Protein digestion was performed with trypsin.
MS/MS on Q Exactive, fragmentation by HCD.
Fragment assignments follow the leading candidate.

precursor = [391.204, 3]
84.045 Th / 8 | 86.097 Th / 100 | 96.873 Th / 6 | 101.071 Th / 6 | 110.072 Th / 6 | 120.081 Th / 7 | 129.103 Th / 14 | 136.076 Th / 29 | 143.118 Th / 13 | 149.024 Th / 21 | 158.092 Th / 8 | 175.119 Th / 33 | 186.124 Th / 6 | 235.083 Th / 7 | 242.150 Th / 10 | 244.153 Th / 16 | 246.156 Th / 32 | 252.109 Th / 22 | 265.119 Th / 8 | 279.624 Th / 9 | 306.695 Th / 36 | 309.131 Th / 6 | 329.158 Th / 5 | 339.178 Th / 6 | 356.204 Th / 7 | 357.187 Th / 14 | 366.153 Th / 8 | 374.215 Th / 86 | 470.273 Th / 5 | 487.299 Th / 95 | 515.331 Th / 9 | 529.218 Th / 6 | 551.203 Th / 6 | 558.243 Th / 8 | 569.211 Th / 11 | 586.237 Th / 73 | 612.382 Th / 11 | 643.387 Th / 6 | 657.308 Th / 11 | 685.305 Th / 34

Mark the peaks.
86.097 is immonium L/I, 487.299 is y4, 374.215 is y3, 586.237 is b6, 685.305 is b7, 175.119 is y1, 246.156 is y2, 136.076 is immonium Y, 252.109 is b2, 244.153 is y4²⁺, 357.187 is y3-NH3, 657.308 is a7, 569.211 is b6-NH3, 242.150 is int(IQ), 366.153 is b4, 558.243 is a6, 84.045 is immonium Q-NH3, 158.092 is y1-NH3, 356.204 is y3-H2O, 235.083 is b2-NH3, 110.072 is immonium H, 529.218 is b5, 101.071 is immonium Q, 643.387 is y6, 309.131 is b3, 470.273 is y4-NH3

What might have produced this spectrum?
NHGGYGVIQAR - secure